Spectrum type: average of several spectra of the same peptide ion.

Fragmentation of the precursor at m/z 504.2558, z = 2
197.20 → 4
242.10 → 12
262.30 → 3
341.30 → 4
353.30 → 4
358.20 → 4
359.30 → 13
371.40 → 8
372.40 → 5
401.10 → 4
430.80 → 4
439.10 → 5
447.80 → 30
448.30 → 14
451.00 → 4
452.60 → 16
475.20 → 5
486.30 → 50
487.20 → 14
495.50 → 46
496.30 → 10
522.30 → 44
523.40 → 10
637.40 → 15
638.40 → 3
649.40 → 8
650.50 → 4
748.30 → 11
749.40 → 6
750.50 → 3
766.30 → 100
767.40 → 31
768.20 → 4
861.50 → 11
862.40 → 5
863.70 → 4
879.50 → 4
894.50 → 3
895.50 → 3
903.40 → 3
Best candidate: LKEDYPDK
How sure: 99%
Molecular formula: C45H70N10O16
Theoretical neutral mass: 1006.4971 Da
Backbone bonds with an ion: 7 of 7
Protein match: NAD-dependent dihydropyrimidine dehydrogenase subunit PreA (preA, P25889)
Protein's organism: Escherichia coli
Order taken from the database: none
Peak labels: [(242.10, "b2"), (262.30, "y2"), (341.30, "y3-H2O"), (353.30, "b3-H2O"), (359.30, "y3"), (371.40, "b3"), (447.80, "y7++"), (486.30, "b4"), (487.20, "b4 iso1"), (495.50, "parent-H2O++"), (522.30, "y4"), (523.40, "y4 iso1"), (637.40, "y5"), (638.40, "y5 iso1"), (649.40, "b5"), (650.50, "b5 iso1"), (748.30, "y6-H2O"), (766.30, "y6"), (767.40, "y6 iso1"), (861.50, "b7"), (862.40, "b7 iso1"), (894.50, "y7")]

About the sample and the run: Sample organism: Escherichia coli. These are CID spectra. Fragment m/z values are accurate only to about 0.5.